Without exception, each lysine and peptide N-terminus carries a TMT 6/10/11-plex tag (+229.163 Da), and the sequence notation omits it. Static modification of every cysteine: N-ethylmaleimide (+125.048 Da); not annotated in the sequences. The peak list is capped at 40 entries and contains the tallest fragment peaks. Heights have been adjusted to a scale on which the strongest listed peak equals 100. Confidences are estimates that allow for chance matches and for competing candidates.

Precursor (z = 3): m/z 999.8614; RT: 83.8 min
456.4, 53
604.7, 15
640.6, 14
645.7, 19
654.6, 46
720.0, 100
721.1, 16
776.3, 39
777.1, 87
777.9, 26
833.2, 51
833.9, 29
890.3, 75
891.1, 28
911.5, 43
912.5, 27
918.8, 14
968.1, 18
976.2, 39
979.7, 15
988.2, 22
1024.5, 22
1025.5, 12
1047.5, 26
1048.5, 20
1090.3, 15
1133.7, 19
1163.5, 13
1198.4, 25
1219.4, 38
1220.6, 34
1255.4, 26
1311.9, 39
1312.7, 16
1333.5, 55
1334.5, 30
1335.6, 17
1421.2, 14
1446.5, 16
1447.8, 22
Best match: GRPNAADLPSVMLLNGDCSENLK
ID confidence: firm
Runners-up: -
Modifications: only the fixed ones | Calculated mass: 2996.5465 Da | Precursor mass error: +5.3 ppm | Matched intensity: 72% | Bond coverage: 15 of 22 | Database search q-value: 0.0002 | Source protein: Clustered mitochondria protein homolog (Cluh, A0A0R4J140) | Taxon: Mus musculus | Neutral mass: 2996.562 Da | Stretches of unproven order: G1-D7, P9-S10
Peak identities: 456.4 b_7^2; 604.7 b_10^2; 654.6 b_11^2; 720.0 b_12^2; 776.3 b_13^2; 833.2 b_14^2; 890.3 b_15^2; 911.5 b_7; 912.5 b_7 13C; 918.8 b_16^2; 976.2 b_17^2; 1024.5 b_8; 1025.5 b_8 13C; 1047.5 y_6; 1048.5 y_6 13C; 1090.3 b_18^2; 1133.7 b_19^2; 1163.5 y_19-H2O^2; 1198.4 b_20^2; 1219.4 y_8; 1220.6 y_8 13C; 1255.4 b_21^2; 1311.9 b_22^2; 1333.5 y_9; 1334.5 y_9 13C; 1446.5 y_10

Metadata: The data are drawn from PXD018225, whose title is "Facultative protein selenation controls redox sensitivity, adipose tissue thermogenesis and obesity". Derived from Mus musculus. Proteins were proteolysed with trypsin. Instrument = LTQ Orbitrap Velos; fragmentation = CID. Fragment m/z values are accurate only to about 0.5.